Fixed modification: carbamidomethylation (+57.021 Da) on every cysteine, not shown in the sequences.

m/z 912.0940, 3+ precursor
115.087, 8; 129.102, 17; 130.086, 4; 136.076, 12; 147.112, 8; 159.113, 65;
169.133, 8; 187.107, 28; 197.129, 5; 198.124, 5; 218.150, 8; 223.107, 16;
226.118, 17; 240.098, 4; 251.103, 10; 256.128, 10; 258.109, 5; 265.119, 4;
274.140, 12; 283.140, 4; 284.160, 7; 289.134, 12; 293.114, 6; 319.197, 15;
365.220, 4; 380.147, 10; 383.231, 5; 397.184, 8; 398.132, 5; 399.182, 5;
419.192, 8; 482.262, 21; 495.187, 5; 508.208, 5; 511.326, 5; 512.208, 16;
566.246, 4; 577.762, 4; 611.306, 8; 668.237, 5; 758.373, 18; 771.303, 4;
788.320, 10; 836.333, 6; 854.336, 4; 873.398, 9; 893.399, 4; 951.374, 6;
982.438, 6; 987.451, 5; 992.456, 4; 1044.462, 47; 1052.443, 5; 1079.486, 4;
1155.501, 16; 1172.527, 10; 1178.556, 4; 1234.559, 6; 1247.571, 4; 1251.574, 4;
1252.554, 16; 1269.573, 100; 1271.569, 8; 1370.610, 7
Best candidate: SVSYEQCKPVSVTPQGNDFEYTAK (confident)
Chemical formula: C119H180N30O42S
Calculated monoisotopic mass: 2733.2592 Da
Precursor error: +0.4 ppm
Explained intensity: 88%
Bond coverage: 19 of 23
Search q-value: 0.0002
Precursor neutral mass: 2733.260 Da
Marked peaks:
- 129.102: y(1)-H2O
- 130.086: y(1)-NH3
- 136.076: immonium Y
- 147.112: y(1)
- 159.113: a(2)
- 169.133: internal PV-CO
- 187.107: b(2)
- 197.129: internal PV
- 198.124: internal PQ-CO
- 218.150: y(2)
- 223.107: internal SY-CO
- 226.118: internal PQ
- 240.098: internal EQ-H2O
- 251.103: internal SY
- 256.128: b(3)-H2O
- 258.109: internal EQ
- 265.119: internal YT
- 274.140: b(3)
- 283.140: internal PQG
- 284.160: internal PVS
- 289.134: internal CK
- 293.114: internal YE
- 319.197: y(3)
- 380.147: internal SYE
- 383.231: internal PVSV
- 397.184: internal PQGN
- 419.192: b(4)-H2O
- 482.262: y(4)
- 508.208: internal SYEQ
- 512.208: internal PQGND
- 566.246: b(5)
- 577.762: y(10)-H2O++
- 611.306: y(5)
- 758.373: y(6)
- 836.333: b(7)-H2O
- 854.336: b(7)
- 873.398: y(7)
- 982.438: b(8)
- 987.451: y(8)
- 1044.462: y(9)
- 1079.486: b(9)
- 1155.501: y(10)-NH3
- 1172.527: y(10)
- 1178.556: b(10)
- 1247.571: b(11)-H2O
- 1251.574: y(11)-H2O
- 1252.554: y(11)-NH3
- 1269.573: y(11)
- 1370.610: y(12)

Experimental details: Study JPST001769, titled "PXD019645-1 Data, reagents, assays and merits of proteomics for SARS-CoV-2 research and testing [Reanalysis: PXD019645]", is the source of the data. Cleaved with trypsin. The measurements were made on Orbitrap Fusion Lumos.